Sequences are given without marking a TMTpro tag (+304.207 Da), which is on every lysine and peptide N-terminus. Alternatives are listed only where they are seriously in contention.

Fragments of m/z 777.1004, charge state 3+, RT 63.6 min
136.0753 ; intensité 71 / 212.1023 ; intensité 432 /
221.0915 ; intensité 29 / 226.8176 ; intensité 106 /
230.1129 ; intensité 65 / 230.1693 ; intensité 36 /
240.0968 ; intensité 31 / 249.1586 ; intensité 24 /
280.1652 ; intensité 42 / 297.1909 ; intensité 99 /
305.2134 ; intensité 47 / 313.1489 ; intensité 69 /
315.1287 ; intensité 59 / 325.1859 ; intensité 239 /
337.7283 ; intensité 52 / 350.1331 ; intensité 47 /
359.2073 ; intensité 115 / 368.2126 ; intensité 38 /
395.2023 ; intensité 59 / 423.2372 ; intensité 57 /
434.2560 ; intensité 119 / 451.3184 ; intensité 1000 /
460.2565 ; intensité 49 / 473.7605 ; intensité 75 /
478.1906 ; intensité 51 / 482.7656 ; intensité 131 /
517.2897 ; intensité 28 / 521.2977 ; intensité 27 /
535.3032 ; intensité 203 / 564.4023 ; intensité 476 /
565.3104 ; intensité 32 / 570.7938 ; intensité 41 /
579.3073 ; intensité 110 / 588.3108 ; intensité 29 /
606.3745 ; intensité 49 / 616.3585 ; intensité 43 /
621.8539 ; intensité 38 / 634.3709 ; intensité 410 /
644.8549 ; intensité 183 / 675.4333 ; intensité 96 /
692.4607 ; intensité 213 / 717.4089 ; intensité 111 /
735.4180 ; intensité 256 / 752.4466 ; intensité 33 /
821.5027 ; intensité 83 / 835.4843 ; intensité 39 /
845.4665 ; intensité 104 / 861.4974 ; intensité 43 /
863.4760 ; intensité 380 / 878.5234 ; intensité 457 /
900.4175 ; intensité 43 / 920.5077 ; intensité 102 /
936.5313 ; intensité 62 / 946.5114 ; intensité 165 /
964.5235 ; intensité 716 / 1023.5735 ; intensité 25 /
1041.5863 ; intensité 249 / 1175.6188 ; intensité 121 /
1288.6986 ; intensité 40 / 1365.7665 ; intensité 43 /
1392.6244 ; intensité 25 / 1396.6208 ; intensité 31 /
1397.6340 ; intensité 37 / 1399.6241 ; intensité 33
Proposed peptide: ETVTQTPNIYGEQIK
Confidence: confident
Mods: only the fixed ones; Bond coverage: 13 of 14; Observed mass: 2328.279 Da
Explained peaks: 451.3184 is y_1 | 564.4023 is y_2 | 692.4607 is y_3 | 821.5027 is y_4 | 878.5234 is y_5 | 1041.5863 is y_6 | 521.2977 is y_6 2+ | 1365.7665 is y_9 | 434.2560 is b_1 | 535.3032 is b_2 | 634.3709 is b_3 | 735.4180 is b_4 | 863.4760 is b_5 | 964.5235 is b_6 | 1175.6188 is b_8 | 1288.6986 is b_9 | 675.4333 is y_3-NH3 | 861.4974 is y_5-NH3 | 1023.5735 is y_6-H2O | 517.2897 is b_2-H2O | 616.3585 is b_3-H2O | 717.4089 is b_4-H2O | 845.4665 is b_5-H2O | 946.5114 is b_6-H2O | 606.3745 is a_3 | 835.4843 is a_5 | 936.5313 is a_6 | 212.1023 is int. PN | 221.0915 is int. YG | 230.1129 is int. TQ | 313.1489 is int. TPN | 315.1287 is int. GEQ | 325.1859 is int. PNI | 350.1331 is int. YGE | 478.1906 is int. YGEQ | 136.0753 is immonium Y | 305.2134 is whole tag

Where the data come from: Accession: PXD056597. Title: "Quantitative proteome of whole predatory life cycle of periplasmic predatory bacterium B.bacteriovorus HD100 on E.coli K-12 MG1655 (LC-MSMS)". Material from Bdellovibrio bacteriovorus HD100 was analysed. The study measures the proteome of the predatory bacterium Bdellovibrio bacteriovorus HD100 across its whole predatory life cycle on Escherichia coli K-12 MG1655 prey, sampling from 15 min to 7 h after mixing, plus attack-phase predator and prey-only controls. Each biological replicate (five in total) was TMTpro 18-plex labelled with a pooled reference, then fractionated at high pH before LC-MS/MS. Recorded for this sample: strain: HD100 and K-12 MG1655; material: cell pellet; genotype: wild type; medium: Ca/HEPES buffer. Protease: trypsin. The data come from Orbitrap Fusion Lumos.